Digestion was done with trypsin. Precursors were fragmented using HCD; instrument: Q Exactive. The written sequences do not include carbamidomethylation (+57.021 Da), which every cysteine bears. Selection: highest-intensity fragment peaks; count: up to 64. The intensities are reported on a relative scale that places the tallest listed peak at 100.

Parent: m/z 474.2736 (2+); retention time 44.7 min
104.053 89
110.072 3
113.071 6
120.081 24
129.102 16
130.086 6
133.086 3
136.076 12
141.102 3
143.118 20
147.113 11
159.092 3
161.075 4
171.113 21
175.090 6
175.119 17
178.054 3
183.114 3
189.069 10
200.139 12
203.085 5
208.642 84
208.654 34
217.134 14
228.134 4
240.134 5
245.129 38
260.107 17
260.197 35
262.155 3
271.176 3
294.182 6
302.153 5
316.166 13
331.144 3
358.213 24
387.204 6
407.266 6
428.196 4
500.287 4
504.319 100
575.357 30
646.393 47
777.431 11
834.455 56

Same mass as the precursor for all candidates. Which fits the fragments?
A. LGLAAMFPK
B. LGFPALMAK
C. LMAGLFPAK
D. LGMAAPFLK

D, peptide LGMAAPFLK.

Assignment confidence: near certain
Peak identities: y4 504.319 | imm M 104.053 | y8 834.455 | y6 646.393 | int(PF) 245.129 | y2 260.197 | y5 575.357 | int(PFL) 358.213 | imm F 120.081 | b2 171.113 | a2 143.118 | int(GMA) 260.107 | y1-H2O 129.102 | int(PF-CO) 217.134 | int(APF) 316.166 | y7 777.431 | y1 147.113 | int(GM) 189.069 | y3 407.266 | y1-NH3 130.086 | int(MA-CO) 175.090 | int(AAPF) 387.204 | int(MA) 203.085 | b3 302.153 | int(AAP) 240.134 | int(GM-CO) 161.075 | int(GMAA) 331.144